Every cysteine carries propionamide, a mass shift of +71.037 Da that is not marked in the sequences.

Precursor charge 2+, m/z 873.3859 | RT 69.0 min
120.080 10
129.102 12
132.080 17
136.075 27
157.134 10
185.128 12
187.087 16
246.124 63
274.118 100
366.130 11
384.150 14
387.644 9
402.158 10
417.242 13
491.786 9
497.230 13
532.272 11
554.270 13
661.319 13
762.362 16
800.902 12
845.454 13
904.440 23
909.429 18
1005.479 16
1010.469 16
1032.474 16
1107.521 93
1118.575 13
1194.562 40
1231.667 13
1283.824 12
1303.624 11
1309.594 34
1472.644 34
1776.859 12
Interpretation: SWYDSPTFTEDLER
Assignment confidence: 99%
Mods: none
Chemical formula: C78H108N18O28
Calculated monoisotopic mass: 1744.7580 Da
Precursor error: -0.5 ppm
Matched intensity: 68%
Backbone bonds with an ion: 10 of 13
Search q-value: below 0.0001
Protein match: Angiotensin-converting enzyme (ACE, P12820)
Protein positions: 229-242
Taxon: Bos taurus
Neutral mass: 1744.757 Da
Peak identities: imm. F 120.080 | imm. Y 136.075 | a2 246.124 | b2 274.118 | YDS internal 366.130 | y3 417.242 | y8-NH3 2+ 497.230 | y4 532.272 | y9 2+ 554.270 | y5 661.319 | y6 762.362 | y7 909.429 | y8 1010.469 | y9 1107.521 | y10 1194.562 | y11 1309.594 | y12 1472.644

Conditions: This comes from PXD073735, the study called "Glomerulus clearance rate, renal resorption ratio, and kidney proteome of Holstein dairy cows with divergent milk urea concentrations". The sample analysed here came from Bos taurus. Recorded for this sample: strain: German Holstein; material: kidney cortex and medulla; medium: total mixed ration, 15% crude protein. Peptides were generated by digestion with trypsin. The mass spectrometer used for acquisition was Q Exactive HF.